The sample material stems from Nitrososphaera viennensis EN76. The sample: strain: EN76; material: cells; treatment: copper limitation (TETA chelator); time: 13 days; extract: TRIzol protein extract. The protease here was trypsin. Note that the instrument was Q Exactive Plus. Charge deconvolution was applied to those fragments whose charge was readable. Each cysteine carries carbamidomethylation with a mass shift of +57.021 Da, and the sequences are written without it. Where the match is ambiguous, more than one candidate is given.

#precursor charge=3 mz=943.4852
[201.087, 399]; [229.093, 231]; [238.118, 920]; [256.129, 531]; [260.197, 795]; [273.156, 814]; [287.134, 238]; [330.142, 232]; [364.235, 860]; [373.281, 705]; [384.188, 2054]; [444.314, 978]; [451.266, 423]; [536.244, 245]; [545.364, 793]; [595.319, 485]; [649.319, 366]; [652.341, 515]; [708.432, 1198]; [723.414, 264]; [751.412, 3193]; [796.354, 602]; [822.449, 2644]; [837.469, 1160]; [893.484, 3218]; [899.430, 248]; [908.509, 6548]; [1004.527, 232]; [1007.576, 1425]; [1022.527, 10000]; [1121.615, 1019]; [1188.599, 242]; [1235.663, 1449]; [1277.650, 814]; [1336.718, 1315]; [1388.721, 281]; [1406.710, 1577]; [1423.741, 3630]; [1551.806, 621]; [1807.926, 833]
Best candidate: LLHSGSGVAAEPSAQSTNNVAEYTALIK (0.99)
Modified residues: none; Chemical formula: C122H198N34O43; Protein match: Ribonuclease H (rnhA, A0A060HFR3); Position in protein: 38-65; Organism: Nitrososphaera viennensis; Precursor neutral mass: 2827.434 Da; Residues whose order the peaks leave open: L1-H3, G5-S6, P12-A14, I27-K28
Explained peaks:
m/z 1022.527: b11
m/z 908.509: y8
m/z 1423.741: y13
m/z 893.484: b10
m/z 751.412: b8
m/z 822.449: b9
m/z 384.188: internal PSAQ
m/z 1406.710: y13-NH3
m/z 1235.663: y11
m/z 1007.576: y9
m/z 1336.718: y12
m/z 708.432: y6
m/z 837.469: y7
m/z 1121.615: y10
m/z 444.314: y4
m/z 238.118: internal PSA-H2O
m/z 364.235: b3
m/z 1277.650: b14
m/z 260.197: y2
m/z 545.364: y5
m/z 373.281: y3
m/z 1551.806: y14
m/z 256.129: internal PSA
m/z 652.341: b7
m/z 595.319: b6
m/z 451.266: b4
m/z 201.087: internal AE
m/z 723.414: a8
m/z 1188.599: b13-H2O
m/z 287.134: internal SAQ
m/z 330.142: internal TNN
m/z 1004.527: b11-H2O
m/z 229.093: internal NN